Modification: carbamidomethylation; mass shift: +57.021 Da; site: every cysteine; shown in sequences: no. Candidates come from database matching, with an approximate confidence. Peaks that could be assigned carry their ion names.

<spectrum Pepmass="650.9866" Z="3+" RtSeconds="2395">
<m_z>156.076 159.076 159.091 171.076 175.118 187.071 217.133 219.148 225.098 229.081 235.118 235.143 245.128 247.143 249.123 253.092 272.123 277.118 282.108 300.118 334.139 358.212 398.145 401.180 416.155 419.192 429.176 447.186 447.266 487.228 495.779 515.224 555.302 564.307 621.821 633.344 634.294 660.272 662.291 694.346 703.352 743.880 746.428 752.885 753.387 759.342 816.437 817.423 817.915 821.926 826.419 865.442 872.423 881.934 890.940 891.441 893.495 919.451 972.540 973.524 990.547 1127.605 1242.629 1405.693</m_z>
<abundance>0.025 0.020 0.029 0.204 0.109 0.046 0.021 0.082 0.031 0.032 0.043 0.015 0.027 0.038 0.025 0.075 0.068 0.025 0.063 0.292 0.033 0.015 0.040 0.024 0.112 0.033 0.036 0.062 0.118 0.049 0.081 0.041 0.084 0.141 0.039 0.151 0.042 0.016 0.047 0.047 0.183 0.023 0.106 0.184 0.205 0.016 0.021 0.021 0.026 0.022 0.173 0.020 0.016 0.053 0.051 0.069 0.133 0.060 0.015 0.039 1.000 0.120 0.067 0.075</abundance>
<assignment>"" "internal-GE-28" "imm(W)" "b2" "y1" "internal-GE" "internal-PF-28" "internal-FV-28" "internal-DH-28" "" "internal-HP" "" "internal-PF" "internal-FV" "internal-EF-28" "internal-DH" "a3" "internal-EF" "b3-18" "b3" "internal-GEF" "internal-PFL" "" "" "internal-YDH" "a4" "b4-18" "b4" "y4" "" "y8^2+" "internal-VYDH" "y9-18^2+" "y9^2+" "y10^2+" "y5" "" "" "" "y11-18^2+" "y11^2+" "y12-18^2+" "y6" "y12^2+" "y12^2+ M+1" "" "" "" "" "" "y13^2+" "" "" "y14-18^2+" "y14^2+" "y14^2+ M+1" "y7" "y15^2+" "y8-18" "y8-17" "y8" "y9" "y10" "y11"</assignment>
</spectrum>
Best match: (+42.01)-AGEFVYDHPFLWGSKR (moderate, 80%)
Neutral mass: 1949.938 Da

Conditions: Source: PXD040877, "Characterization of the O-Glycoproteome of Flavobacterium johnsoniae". Organism of origin: Flavobacterium johnsoniae UW101. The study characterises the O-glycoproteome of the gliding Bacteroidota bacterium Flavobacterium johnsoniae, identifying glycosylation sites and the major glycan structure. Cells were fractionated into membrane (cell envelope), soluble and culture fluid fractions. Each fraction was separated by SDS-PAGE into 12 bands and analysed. Cells fractionated into membrane, soluble and culture fluid; SDS-PAGE, 12 gel bands excised, in-gel trypsin digestion; label-free LC-MS/MS on Orbitrap Fusion Lumos. Conditions of this sample: strain: UW101; extract: SDS-PAGE gel bands, trypsin digest. The digest was prepared with trypsin. Instrument for these spectra: Orbitrap Fusion Lumos.